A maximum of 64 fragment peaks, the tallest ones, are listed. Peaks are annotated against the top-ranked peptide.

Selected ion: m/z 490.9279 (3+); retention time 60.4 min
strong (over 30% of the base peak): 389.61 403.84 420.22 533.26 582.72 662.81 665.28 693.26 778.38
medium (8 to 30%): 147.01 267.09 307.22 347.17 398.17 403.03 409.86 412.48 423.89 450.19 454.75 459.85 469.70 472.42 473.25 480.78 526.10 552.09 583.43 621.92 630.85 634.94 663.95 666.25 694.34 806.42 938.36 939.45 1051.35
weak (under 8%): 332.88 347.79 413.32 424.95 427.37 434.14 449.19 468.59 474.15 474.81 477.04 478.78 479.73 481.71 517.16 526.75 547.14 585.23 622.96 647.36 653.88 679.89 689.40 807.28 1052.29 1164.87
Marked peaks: 147.01 (y1), 267.09 (y4(2+)), 307.22 (y2), 347.17 (y5(2+)), 389.61 (b7(2+)), 403.84 (y6(2+)), 420.22 (y3), 469.70 (b8(2+)), 517.16 (b9-18(2+)), 526.10 (b9(2+)), 533.26 (y4), 552.09 (b5), 582.72 (b10(2+) or y9(2+)), 621.92 (y10-18(2+)), 630.85 (y10(2+)), 647.36 (b6-18), 653.88 (b11-18(2+)), 662.81 (b11(2+)), 665.28 (b6), 666.25 (b6 13C), 693.26 (y5), 694.34 (y5 13C), 778.38 (b7), 806.42 (y6), 807.28 (y6 13C), 938.36 (b8), 939.45 (b8 13C), 1051.35 (b9), 1052.29 (b9 13C)
Rank 1: PIPDELLC[+57.0215]LIC[+57.0215]K
Confidence: 0.99
Alternative assignments: none found
Mods: carbamidomethylation on C8 and carbamidomethylation on C11 | Chemical formula: C65H111N15O19S2 | Theoretical neutral mass: 1469.7622 Da | Precursor error: -0.2 ppm | Matched intensity: 72% | Cleavages seen: 8 of 11 | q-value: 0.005 | Species: Mus musculus | Specificity: one end was not made by the enzyme | Order not fixed by the main ion series: P1-I2, P3-E5

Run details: The sample was taken from Mus musculus. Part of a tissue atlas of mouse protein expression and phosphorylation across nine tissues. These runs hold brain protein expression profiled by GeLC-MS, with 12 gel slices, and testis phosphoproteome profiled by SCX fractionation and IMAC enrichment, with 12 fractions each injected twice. Experimental condition: run type: fraction series; material: testis; extract: phosphopeptides, SCX-IMAC enrichment; fraction: 11. Proteins were cut into peptides with trypsin. Instrument = LTQ Orbitrap; fragmentation = CID. Expect fragment mass errors of up to 0.5 m/z.